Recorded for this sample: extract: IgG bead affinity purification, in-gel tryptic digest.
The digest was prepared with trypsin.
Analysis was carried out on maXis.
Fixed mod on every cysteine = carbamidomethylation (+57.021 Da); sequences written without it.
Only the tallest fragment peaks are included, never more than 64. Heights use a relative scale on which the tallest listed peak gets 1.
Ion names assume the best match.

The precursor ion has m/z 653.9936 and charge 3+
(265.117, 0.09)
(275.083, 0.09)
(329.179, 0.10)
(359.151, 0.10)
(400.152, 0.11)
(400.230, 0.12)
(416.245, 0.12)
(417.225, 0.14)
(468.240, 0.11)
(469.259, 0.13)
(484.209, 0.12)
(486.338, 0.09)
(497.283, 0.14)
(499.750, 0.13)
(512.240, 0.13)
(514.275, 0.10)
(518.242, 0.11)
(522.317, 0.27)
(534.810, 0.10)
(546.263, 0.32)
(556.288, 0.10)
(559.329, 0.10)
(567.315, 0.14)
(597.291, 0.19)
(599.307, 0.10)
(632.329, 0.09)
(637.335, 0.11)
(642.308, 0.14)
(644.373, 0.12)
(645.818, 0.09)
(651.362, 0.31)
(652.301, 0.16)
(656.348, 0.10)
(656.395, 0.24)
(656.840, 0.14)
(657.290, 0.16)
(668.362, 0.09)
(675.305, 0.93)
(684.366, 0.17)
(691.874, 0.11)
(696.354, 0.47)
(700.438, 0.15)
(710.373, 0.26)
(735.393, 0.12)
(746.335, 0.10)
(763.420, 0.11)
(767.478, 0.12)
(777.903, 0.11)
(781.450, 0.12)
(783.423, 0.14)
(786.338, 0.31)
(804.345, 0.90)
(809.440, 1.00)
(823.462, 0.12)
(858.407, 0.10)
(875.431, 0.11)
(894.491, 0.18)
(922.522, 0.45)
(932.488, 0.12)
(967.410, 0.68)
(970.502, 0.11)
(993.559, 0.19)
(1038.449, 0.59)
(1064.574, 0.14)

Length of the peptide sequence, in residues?
Number of residues: 17.

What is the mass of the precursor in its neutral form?
From (m/z − 1.00728) × 3 we get 1958.959 Da.

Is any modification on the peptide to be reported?
No.

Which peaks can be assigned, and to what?
546.263 -> y4; 675.305 -> y5; 804.345 -> y6; 967.410 -> y7; 484.209 -> y7++; 1038.449 -> y8; 567.315 -> b6; 696.354 -> b7; 809.440 -> b8; 922.522 -> b9; 993.559 -> b10; 657.290 -> y5-H2O; 786.338 -> y6-H2O; 668.362 -> a7; 781.450 -> a8; 597.291 -> internal PLAGEE

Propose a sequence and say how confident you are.
VPLAGEELIAYEEEQNR [99%]